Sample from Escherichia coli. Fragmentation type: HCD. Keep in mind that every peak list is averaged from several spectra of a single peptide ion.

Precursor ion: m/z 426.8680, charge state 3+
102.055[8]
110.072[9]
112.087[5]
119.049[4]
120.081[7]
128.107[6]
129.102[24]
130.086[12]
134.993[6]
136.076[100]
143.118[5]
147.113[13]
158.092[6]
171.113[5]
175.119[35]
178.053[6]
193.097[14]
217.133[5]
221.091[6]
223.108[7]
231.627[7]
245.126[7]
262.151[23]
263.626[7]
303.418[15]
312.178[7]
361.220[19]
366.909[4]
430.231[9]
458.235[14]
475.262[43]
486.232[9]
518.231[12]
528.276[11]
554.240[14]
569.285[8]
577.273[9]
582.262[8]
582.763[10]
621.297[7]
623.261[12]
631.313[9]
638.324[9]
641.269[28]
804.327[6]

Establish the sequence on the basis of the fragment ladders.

A neutral mass of 1277.582 Da follows from the precursor at m/z 426.8680 with charge 3+.

From a start of water plus a proton (19.018), the y ions read from the C-terminal end:
y1 175.119: +156.101 = R
y2 262.151: +87.032 = S
y3 361.220: +99.069 = V
y4 475.262: +114.042 = N
y5 638.324: +163.062 = Y
Step from the final y ion to the whole peptide (MH+): 640.27 = residues left unassigned

Take a proton (1.007) as the start and read the b series from the N-terminus:
b? 554.240: +553.233 = residues left unassigned
b? 641.269: +87.029 = S
b? 804.327: +163.058 = Y

That gives [gap 553.233]SYNVSR; these steps do not settle the rest.

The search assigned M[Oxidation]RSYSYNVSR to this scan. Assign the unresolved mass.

553.233 Da is M[Oxidation]RSY, whose residues add up to 553.232.
The whole peptide comes to 1277.582 Da, against 1277.582 measured.

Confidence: 99%
Peak annotations:
112.087  imm R-NH3
136.076  imm Y
158.092  y1-NH3
175.119  y1
245.126  y2-NH3
262.151  y2
361.220  y3
458.235  y4-NH3
475.262  y4
554.240  b4
577.273  b5-CH4SO
621.297  y5-NH3
623.261  b5-H2O
638.324  y5
641.269  b5
804.327  b6